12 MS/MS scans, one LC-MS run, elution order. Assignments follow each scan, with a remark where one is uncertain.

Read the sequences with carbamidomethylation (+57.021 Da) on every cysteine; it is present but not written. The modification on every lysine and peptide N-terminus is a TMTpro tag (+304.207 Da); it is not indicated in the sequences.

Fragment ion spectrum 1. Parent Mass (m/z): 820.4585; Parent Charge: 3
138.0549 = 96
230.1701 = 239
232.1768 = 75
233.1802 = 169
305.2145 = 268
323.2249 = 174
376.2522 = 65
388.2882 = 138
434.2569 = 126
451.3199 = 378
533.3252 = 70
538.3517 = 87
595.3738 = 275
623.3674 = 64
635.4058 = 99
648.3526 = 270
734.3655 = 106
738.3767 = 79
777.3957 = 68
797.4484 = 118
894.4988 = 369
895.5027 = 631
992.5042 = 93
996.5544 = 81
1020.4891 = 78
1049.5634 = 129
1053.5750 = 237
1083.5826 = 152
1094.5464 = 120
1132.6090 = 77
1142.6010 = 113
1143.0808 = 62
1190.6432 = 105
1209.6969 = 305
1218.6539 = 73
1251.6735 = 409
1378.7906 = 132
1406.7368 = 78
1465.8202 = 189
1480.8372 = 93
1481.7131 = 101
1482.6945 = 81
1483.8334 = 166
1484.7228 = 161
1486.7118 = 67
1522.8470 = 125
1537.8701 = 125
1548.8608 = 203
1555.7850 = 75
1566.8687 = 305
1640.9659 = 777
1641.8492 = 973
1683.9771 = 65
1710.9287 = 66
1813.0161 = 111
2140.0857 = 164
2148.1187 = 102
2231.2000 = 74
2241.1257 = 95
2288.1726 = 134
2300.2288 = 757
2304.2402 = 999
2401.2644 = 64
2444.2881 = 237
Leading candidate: EVDEKPASTPW(+15.99)GSK (prob. 0.75)
Annotation:
451.3199: y1
538.3517: y2
595.3738: y3
797.4484: y4
894.4988: y5
434.2569: b1
533.3252: b2
648.3526: b3
777.3957: b4
1209.6969: b5
305.2145: tag ion

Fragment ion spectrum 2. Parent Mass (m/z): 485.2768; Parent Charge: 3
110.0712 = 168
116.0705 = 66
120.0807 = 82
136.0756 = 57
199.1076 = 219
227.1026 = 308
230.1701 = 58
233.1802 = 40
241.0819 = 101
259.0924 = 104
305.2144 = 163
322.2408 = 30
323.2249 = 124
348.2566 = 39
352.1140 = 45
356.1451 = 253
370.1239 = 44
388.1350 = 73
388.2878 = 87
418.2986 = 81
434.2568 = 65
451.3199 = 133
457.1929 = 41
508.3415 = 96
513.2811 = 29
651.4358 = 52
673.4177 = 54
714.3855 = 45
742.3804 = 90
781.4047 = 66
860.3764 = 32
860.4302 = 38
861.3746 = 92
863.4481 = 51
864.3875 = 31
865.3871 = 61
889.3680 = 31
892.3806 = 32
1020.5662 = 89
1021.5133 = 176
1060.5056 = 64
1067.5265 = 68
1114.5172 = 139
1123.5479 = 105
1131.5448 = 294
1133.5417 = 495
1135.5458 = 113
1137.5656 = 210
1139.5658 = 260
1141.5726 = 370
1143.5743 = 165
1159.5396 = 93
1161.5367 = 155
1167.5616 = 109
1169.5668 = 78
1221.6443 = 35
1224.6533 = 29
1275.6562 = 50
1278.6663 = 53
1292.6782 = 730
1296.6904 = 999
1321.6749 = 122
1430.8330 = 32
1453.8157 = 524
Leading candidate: unassigned

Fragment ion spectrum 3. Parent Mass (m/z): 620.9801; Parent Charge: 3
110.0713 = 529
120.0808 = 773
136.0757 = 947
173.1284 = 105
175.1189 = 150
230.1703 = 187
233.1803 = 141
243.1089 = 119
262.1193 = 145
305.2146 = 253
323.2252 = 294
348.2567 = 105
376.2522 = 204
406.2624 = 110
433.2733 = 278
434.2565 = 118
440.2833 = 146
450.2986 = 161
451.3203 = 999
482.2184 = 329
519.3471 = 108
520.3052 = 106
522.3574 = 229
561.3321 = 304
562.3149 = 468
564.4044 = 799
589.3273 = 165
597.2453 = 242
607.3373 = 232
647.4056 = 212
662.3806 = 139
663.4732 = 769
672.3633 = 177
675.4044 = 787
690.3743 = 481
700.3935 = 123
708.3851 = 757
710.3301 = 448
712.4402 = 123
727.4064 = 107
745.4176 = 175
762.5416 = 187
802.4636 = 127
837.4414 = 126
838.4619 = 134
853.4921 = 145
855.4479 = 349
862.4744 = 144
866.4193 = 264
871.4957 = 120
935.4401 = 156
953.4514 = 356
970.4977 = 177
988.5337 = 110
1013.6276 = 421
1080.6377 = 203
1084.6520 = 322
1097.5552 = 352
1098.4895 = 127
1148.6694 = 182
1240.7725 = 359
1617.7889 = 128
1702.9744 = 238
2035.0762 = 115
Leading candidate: AGQTT(-18.01)YSGVIDCFR (prob. 0.85)
Error: +1.3 ppm | Residues whose order the peaks leave open: G8-V9, C12-F13
Annotation:
175.1189: y1
482.2184: y3
597.2453: y4
710.3301: y5
866.4193: y7
953.4514: y8
376.2522: b1
433.2733: b2
561.3321: b3
662.3806: b4
745.4176: b5
935.4401: y8-H2O
727.4064: b5-H2O
348.2567: a1
120.0808: imm. F
136.0757: imm. Y
305.2146: tag ion

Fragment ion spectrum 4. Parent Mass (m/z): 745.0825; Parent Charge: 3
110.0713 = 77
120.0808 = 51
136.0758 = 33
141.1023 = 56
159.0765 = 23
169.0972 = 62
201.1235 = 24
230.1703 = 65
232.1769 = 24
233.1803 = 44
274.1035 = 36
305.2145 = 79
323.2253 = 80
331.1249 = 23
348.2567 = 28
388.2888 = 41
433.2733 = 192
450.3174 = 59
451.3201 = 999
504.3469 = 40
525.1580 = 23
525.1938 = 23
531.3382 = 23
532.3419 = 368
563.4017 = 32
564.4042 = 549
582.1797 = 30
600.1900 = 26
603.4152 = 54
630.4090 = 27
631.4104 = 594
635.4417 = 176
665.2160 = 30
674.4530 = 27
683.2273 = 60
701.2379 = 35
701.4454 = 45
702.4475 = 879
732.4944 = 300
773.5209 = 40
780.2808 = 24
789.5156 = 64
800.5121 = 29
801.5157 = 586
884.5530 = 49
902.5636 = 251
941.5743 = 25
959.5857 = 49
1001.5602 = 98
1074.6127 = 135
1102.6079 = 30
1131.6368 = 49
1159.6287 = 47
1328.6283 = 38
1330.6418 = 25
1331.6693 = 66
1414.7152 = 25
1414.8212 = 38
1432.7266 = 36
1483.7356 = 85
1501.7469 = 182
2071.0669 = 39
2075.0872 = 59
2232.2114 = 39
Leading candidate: QVVAVTGDGTN(-17.03)DGPALK (prob. 0.75)
Annotation:
451.3201: y1
564.4042: y2
635.4417: y3
732.4944: y4
789.5156: y5
1001.5602: y7
1102.6079: y8
1159.6287: y9
1331.6693: y11
1432.7266: y12
433.2733: b1
532.3419: b2
631.4104: b3
702.4475: b4
801.5157: b5
902.5636: b6
959.5857: b7
1074.6127: b8
1131.6368: b9
1501.7469: b13
1414.7152: y12-H2O
884.5530: b6-H2O
941.5743: b7-H2O
1483.7356: b13-H2O
504.3469: a2
603.4152: a3
674.4530: a4
773.5209: a5
141.1023: int. PA-CO
159.0765: int. TG
169.0972: int. PA
201.1235: int. VT
274.1035: int. TGD
331.1249: int. TGDG
305.2145: tag ion

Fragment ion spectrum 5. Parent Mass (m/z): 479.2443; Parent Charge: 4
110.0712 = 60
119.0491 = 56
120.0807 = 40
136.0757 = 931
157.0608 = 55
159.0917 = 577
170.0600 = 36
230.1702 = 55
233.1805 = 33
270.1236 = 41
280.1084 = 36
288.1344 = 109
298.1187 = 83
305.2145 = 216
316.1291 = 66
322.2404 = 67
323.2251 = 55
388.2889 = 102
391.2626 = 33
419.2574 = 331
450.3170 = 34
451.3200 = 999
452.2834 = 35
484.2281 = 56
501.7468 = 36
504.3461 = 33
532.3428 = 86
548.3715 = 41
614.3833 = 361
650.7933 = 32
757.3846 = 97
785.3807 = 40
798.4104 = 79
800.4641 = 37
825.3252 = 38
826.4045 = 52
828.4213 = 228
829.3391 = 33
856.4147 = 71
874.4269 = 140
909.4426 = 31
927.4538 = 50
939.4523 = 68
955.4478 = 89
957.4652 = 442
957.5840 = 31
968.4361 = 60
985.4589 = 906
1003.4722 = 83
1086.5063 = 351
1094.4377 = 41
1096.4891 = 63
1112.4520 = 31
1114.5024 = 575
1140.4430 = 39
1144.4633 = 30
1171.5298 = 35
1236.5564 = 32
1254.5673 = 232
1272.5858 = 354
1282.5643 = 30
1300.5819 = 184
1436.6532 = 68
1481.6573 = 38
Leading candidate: no peptide assigned

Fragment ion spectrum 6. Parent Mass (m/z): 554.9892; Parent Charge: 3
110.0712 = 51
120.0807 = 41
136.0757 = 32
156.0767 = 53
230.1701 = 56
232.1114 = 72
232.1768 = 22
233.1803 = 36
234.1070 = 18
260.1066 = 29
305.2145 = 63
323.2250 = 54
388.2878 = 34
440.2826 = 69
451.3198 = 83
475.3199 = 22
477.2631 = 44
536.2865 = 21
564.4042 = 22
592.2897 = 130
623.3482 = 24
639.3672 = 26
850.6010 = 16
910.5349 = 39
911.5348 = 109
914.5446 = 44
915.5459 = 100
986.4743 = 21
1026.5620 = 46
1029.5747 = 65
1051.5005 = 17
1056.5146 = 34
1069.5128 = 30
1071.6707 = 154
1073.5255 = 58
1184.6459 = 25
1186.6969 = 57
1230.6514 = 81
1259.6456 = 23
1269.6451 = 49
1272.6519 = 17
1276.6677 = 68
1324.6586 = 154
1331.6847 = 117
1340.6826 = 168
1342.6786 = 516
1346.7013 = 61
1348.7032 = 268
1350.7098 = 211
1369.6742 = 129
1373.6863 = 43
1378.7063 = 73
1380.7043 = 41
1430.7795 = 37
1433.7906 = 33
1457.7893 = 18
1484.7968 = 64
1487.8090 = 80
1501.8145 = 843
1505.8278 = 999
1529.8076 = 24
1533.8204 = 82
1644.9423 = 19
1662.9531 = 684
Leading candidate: no peptide assigned

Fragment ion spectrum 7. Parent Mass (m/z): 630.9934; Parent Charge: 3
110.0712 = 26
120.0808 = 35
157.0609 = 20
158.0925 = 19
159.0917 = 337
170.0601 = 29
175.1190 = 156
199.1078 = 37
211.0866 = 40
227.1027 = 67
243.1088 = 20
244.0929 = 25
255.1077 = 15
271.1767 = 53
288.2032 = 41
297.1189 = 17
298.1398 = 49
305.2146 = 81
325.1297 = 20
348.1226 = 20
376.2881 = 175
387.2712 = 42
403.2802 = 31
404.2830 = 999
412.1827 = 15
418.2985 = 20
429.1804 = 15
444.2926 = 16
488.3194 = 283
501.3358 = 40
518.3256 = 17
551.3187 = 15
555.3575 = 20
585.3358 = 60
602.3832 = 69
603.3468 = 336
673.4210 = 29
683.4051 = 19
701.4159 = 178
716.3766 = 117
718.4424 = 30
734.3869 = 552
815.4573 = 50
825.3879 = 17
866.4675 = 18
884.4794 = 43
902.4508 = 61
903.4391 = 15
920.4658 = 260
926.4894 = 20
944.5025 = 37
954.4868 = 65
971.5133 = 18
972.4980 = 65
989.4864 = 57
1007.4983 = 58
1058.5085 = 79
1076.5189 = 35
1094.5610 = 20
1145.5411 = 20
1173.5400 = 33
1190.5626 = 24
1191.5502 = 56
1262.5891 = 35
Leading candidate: VPEANS(-18.01)SWMDTVIR (prob. 0.90)
Error: -2.5 ppm | Residues whose order the peaks leave open: E3-A4
Annotation:
175.1190: y1
288.2032: y2
387.2712: y3
488.3194: y4
603.3468: y5
734.3869: y6
920.4658: y7
1007.4983: y8
1076.5189: y9
1190.5626: y10
404.2830: b1
501.3358: b2
701.4159: b4
815.4573: b5
884.4794: b6
971.5133: b7
158.0925: y1-NH3
271.1767: y2-NH3
585.3358: y5-H2O
716.3766: y6-H2O
902.4508: y7-H2O
903.4391: y7-NH3
989.4864: y8-H2O
1058.5085: y9-H2O
1173.5400: y10-NH3
683.4051: b4-H2O
866.4675: b6-H2O
954.4868: b7-NH3
376.2881: a1
602.3832: a3
673.4210: a4
157.0609: int. S(-18.01)S
199.1078: int. PE-CO
227.1027: int. PE
255.1077: int. ANS(-18.01)
298.1398: int. PEA
348.1226: int. MDT
412.1827: int. PEAN
159.0917: imm. W
305.2146: tag ion

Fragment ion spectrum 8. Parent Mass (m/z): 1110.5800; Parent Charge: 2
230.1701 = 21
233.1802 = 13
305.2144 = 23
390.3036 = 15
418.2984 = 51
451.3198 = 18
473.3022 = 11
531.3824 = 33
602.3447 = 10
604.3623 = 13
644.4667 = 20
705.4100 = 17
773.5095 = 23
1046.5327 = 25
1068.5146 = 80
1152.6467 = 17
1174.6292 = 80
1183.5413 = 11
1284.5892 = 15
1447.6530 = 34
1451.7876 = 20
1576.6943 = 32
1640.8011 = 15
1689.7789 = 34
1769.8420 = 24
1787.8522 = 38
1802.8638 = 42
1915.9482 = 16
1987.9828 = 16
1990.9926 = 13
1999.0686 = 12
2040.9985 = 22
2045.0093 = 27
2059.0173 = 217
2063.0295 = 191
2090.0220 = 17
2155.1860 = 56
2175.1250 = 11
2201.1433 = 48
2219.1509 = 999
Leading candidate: LLLEYTDSSYEEK, carrying a sodium ion in place of a proton (+21.982 Da) at an undetermined site (prob. 0.90)
Annotation:
451.3198: y1
1046.5327: y6
1183.5413: y7
1284.5892: y8
1447.6530: y9
1576.6943: y10
1689.7789: y11
1802.8638: y12
418.2984: b1
531.3824: b2
644.4667: b3
773.5095: b4
1174.6292: b7
1640.8011: b11
1769.8420: b12
390.3036: a1
305.2144: tag ion

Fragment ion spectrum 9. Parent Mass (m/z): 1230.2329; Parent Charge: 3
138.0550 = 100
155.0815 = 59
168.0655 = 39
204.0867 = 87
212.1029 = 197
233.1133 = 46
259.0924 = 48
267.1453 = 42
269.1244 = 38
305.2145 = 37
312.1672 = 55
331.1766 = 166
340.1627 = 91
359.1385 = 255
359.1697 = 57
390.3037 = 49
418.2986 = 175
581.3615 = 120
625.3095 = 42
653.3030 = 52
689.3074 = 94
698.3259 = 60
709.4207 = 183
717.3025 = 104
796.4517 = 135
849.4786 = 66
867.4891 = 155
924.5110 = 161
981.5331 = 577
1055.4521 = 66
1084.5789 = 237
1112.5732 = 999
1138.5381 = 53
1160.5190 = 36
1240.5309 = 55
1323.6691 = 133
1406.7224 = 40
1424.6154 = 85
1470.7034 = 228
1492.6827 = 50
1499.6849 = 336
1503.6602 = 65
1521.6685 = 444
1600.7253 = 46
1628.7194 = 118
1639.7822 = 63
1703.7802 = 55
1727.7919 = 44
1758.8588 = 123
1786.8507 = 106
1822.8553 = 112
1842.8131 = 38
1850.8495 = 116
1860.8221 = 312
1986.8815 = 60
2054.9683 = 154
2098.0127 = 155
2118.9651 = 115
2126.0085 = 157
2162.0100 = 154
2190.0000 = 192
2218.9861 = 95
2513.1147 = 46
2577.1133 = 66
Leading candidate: LYQSAGGMPGGM(+15.99)PGGFPGGGAPPSGGASSGPTIEEVD and a sodium ion in place of a proton (+21.982 Da), position not fixed by the fragments (prob. 0.35)
Annotation:
233.1133: y2
1055.4521: y10
1240.5309: y13
1424.6154: y15
1521.6685: y16
1860.8221: y21
2218.9861: y25
2577.1133: y29
418.2986: b1
581.3615: b2
709.4207: b3
796.4517: b4
867.4891: b5
924.5110: b6
981.5331: b7
1112.5732: b8
1323.6691: b11
1470.7034: b12
1503.6602: y16-H2O
1842.8131: y21-H2O
2513.1147: y29-CH4SO
849.4786: b5-H2O
390.3037: a1
1084.5789: a8
155.0815: int. PG
212.1029: int. PGG
269.1244: int. PGGG
340.1627: int. PGGGA
359.1385: int. PGGM(+15.99)
359.1697: int. PGGF
305.2145: tag ion

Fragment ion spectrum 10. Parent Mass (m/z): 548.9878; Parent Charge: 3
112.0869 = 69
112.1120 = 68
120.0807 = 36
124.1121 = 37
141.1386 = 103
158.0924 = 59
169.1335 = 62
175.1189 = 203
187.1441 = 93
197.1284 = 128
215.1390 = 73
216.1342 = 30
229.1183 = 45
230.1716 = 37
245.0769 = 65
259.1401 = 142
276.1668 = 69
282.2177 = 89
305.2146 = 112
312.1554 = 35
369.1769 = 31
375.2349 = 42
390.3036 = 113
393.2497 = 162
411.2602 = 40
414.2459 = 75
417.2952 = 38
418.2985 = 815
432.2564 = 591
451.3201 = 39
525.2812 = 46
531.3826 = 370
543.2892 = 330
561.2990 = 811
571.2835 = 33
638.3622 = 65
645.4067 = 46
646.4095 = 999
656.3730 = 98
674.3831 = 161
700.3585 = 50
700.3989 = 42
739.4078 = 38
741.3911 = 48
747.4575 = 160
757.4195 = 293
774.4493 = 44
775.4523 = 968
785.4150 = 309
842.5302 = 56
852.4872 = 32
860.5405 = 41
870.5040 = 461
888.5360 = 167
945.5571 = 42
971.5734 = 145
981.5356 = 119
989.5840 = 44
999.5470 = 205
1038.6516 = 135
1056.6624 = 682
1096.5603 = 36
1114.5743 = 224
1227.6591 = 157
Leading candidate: LLDELT(-18.01)LEGVTR (prob. 0.50) / LLDELTLE(-18.01)GVTR (prob. 0.35)
Localization is not certain.
Annotation under the best match:
175.1189: y1
276.1668: y2
375.2349: y3
432.2564: y4
561.2990: y5
674.3831: y6
757.4195: y7
870.5040: y8
999.5470: y9
1114.5743: y10
1227.6591: y11
418.2985: b1
531.3826: b2
646.4095: b3
775.4523: b4
888.5360: b5
971.5734: b6
158.0924: y1-NH3
259.1401: y2-NH3
414.2459: y4-H2O
543.2892: y5-H2O
656.3730: y6-H2O
739.4078: y7-H2O
852.4872: y8-H2O
981.5356: y9-H2O
1096.5603: y10-H2O
390.3036: a1
747.4575: a4
860.5405: a5
169.1335: int. LT(-18.01)-CO
197.1284: int. LT(-18.01)
229.1183: int. LD
245.0769: int. DE
112.0869: imm. R-NH3
305.2146: tag ion

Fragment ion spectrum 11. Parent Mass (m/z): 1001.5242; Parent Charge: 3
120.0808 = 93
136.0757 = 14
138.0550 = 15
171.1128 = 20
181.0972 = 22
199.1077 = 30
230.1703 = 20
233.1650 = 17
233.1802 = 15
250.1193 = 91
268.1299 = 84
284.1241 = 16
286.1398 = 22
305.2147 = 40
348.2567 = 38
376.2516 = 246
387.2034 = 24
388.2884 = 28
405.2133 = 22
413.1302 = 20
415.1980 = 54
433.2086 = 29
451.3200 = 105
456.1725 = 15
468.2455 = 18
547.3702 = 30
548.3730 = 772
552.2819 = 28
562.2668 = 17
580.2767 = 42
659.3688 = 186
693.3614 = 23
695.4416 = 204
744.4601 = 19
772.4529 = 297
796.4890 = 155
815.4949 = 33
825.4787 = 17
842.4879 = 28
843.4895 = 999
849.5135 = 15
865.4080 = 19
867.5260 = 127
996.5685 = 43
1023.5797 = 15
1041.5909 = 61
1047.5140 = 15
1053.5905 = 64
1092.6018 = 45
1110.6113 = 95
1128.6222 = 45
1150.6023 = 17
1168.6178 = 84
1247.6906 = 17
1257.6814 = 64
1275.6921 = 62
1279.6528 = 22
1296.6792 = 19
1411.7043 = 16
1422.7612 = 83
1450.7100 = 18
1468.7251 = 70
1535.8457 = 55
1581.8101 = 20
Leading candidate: APGELAPTSFFIGDQNGEATFPK (prob. 0.90)
Error: -5.8 ppm | Residues whose order the peaks leave open: P2-E4, P7-T8, G13-N16
Annotation:
451.3200: y1
548.3730: y2
695.4416: y3
796.4890: y4
867.5260: y5
996.5685: y6
1053.5905: y7
376.2516: b1
659.3688: b4
772.4529: b5
843.4895: b6
1041.5909: b8
1128.6222: b9
1275.6921: b10
1422.7612: b11
1535.8457: b12
849.5135: y5-H2O
1150.6023: y8-NH3
1450.7100: y11-NH3
825.4787: b6-H2O
1023.5797: b8-H2O
1110.6113: b9-H2O
1257.6814: b10-H2O
348.2567: a1
744.4601: a5
815.4949: a6
1247.6906: a10
171.1128: int. IG
181.0972: int. PT-H2O
199.1077: int. PT
268.1299: int. PTS-H2O
284.1241: int. PGE
286.1398: int. PTS
433.2086: int. PTSF
468.2455: int. PGELA
580.2767: int. PTSFF
693.3614: int. PTSFFI
120.0808: imm. F
305.2147: tag ion

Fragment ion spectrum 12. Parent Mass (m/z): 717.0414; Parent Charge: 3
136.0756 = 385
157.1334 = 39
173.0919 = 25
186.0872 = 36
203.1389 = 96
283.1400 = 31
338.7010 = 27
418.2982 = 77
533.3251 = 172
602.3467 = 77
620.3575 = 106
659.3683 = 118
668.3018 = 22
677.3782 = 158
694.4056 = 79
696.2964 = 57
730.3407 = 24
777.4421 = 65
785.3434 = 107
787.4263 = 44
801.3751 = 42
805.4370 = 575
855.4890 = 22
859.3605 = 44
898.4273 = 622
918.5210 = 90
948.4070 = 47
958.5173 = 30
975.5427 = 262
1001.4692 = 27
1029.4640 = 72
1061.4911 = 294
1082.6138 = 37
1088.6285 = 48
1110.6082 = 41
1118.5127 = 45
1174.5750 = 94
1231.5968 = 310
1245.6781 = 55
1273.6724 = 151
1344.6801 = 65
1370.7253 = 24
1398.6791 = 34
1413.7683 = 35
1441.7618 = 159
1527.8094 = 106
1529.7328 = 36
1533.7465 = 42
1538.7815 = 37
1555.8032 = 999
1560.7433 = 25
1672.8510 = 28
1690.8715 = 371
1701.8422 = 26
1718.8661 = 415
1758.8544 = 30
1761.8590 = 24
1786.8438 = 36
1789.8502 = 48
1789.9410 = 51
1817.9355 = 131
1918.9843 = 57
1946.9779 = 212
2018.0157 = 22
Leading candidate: unassigned

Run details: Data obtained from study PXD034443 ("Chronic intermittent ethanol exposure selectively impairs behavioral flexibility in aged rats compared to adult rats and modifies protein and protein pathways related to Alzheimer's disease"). The biological material was derived from Rattus norvegicus. Recorded for this sample: material: hippocampus; time: aged (70 weeks old at start); tmt mix: ethanol gavage and water gavage rats; fraction: 1. Protease used: trypsin. The mass spectrometer used for acquisition was Q Exactive HF.